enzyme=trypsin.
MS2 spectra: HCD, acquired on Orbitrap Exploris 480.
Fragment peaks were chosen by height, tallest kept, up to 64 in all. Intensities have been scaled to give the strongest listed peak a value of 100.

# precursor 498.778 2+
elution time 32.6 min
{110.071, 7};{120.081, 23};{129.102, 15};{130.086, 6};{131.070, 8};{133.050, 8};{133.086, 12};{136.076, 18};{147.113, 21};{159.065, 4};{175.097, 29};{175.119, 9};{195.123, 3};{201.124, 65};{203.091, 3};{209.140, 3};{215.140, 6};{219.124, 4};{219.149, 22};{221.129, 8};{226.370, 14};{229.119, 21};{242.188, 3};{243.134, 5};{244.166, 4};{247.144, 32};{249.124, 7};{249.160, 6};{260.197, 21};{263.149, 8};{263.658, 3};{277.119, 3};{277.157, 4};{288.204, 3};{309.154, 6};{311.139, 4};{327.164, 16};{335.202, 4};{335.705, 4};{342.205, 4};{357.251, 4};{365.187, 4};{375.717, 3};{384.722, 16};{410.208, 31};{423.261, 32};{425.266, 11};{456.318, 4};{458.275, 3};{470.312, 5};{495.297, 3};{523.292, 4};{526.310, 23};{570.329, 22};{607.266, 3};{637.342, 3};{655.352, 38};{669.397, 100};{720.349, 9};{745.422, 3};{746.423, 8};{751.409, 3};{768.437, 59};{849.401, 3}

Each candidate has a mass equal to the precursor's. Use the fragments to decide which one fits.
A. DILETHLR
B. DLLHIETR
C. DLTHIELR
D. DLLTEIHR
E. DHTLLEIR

A, namely DILETHLR. Per candidate, the matched b and y ions number 10 for A, 6 for B, 5 for C, 7 for D and 2 for E.

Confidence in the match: 0.99
Fragment assignments:
175.119 y1
288.204 y2
425.266 y3
526.310 y4
263.658 y4²⁺
655.352 y5
768.437 y6
384.722 y6²⁺
229.119 b2
342.205 b3
637.342 y5-H2O
751.409 y6-NH3
375.717 y6-H2O²⁺
201.124 a2
110.071 imm(H)